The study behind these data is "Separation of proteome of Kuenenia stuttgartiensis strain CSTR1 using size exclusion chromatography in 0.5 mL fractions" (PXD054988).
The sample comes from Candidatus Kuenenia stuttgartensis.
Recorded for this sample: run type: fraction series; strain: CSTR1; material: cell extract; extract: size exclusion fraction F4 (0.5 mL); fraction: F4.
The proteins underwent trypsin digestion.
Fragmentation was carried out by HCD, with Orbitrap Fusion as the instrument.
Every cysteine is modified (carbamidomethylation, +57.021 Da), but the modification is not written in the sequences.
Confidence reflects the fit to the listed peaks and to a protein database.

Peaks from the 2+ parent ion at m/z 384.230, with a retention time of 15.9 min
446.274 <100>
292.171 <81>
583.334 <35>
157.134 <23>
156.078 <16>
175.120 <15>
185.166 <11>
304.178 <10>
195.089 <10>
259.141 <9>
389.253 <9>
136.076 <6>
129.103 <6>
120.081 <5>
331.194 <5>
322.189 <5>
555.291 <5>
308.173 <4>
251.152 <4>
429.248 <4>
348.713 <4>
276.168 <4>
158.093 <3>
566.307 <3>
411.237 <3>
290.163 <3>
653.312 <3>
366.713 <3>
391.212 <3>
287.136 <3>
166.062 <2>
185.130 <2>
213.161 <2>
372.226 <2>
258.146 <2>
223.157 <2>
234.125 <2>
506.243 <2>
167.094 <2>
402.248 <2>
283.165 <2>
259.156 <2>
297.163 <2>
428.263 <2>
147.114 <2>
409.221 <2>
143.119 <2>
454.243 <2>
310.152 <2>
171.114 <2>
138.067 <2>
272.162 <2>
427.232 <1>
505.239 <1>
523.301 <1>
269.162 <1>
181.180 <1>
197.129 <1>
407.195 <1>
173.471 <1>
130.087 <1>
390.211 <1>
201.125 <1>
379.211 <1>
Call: ALHGLTR (0.99)
Mods: none; Elemental formula: C33H58N12O9; Calculated mass: 766.4450 Da; Cleavages seen: 6 of 6; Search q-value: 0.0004; Observed mass: 766.445 Da; Residues whose order the peaks leave open: none
Explained peaks: y1 at 175.120, y2 at 276.168, y3 at 389.253, y4 at 446.274, y5 at 583.334, y5²⁺ at 292.171, y6²⁺ at 348.713, b2 at 185.130, b3 at 322.189, b4 at 379.211, y1-NH3 at 158.093, y2-NH3 at 259.141, y3-NH3 at 372.226, y4-H2O at 428.263, y4-NH3 at 429.248, y5-NH3 at 566.307, y5-H2O²⁺ at 283.165, b3-H2O at 304.178, a2 at 157.134, int(GL-CO) at 143.119, int(HG-CO) at 167.094, int(GL) at 171.114, int(HG) at 195.089, int(LH-CO) at 223.157, int(LH) at 251.152, int(GLT) at 272.162, int(LHG) at 308.173, int(HGLT) at 409.221